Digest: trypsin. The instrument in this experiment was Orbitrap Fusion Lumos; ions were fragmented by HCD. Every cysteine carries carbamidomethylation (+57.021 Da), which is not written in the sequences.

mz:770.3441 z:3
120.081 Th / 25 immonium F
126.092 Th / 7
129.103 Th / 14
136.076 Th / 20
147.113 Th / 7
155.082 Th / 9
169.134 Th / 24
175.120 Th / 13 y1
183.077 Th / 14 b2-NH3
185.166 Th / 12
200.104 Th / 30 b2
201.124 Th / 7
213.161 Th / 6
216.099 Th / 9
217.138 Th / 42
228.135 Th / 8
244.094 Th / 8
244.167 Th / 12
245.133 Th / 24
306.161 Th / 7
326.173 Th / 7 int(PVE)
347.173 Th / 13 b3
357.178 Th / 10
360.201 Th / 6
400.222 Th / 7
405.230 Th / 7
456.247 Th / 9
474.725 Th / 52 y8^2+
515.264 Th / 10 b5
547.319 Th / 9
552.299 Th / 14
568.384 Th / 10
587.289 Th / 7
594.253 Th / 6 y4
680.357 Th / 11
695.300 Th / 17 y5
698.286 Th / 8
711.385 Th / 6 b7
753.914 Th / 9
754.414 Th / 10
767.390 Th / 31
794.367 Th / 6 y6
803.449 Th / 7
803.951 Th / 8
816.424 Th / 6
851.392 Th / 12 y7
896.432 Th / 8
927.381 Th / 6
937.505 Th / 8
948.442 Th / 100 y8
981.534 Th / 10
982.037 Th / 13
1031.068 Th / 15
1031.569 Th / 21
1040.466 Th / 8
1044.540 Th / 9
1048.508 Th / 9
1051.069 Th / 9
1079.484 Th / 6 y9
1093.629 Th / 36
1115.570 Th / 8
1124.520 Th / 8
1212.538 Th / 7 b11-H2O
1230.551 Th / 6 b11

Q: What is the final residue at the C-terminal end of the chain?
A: It is arginine (R).

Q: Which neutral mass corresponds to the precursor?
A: 2308.010 Da, the result of (m/z minus 1.00728) times 3.

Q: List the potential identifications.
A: AQFPAPVECETMPGVTCMQR (99%)

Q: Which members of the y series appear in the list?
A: y1, y4, y5, y6, y7, y8 and y9.

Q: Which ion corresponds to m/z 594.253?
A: m/z 594.253 is assigned as y4, that is, the last 4 residues (CMQR), charge 1+.

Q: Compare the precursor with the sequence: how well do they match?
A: Theoretical m/z 770.3442; mass error -0.2 ppm.

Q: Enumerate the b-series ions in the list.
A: b2, b3, b5, b7 and b11.